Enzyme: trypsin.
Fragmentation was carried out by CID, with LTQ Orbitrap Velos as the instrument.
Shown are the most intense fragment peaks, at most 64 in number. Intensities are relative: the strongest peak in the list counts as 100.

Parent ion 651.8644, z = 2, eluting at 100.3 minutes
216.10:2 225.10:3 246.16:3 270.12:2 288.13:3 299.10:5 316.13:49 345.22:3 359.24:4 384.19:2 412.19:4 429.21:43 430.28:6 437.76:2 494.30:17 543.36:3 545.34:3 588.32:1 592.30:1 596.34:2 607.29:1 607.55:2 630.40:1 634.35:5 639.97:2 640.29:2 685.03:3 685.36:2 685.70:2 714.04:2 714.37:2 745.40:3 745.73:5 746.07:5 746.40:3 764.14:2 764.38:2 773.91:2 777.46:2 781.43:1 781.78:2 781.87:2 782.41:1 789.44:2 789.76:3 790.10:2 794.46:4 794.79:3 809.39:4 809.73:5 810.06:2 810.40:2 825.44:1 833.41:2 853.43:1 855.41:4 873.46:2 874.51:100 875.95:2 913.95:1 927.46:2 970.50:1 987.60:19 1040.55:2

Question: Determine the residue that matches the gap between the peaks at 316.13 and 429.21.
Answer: The distance between the peaks is 113.08, which fits the residue mass of leucine or isoleucine (L/I), 113.08.

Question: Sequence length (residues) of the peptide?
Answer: It has 11 residues.

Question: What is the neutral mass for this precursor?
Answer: Neutral mass = 2 × (m/z − 1.00728) = 1301.714 Da.

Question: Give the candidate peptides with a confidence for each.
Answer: WEIPFSLALAR
P(correct): 99%

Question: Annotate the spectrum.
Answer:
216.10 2 ?
225.10 3 ?
246.16 3 y2
270.12 2 ?
288.13 3 a2
299.10 5 ?
316.13 49 b2
345.22 3 ?
359.24 4 y3
384.19 2 ?
412.19 4 ?
429.21 43 b3
430.28 6 y4
437.76 2 y8^2
494.30 17 y9^2
543.36 3 y5
545.34 3 ?
588.32 1 ?
592.30 1 ?
596.34 2 ?
607.29 1 ?
607.55 2 ?
630.40 1 y6
634.35 5 ?
639.97 2 ?
640.29 2 ?
685.03 3 ?
685.36 2 ?
685.70 2 ?
714.04 2 ?
714.37 2 ?
745.40 3 ?
745.73 5 ?
746.07 5 ?
746.40 3 ?
764.14 2 ?
764.38 2 ?
773.91 2 ?
777.46 2 y7
781.43 1 ?
781.78 2 ?
781.87 2 ?
782.41 1 ?
789.44 2 ?
789.76 3 ?
790.10 2 ?
794.46 4 ?
794.79 3 ?
809.39 4 ?
809.73 5 ?
810.06 2 ?
810.40 2 ?
825.44 1 ?
833.41 2 ?
853.43 1 ?
855.41 4 ?
873.46 2 ?
874.51 100 y8
875.95 2 ?
913.95 1 ?
927.46 2 ?
970.50 1 ?
987.60 19 y9
1040.55 2 ?

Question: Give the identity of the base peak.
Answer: The identity of the m/z 874.51 peak is y8: the last 8 residues (PFSLALAR), charge 1+.

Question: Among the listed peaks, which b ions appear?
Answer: b2 and b3.

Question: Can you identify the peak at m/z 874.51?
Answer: What appears at m/z 874.51 is y8, namely the last 8 residues (PFSLALAR), charge 1+.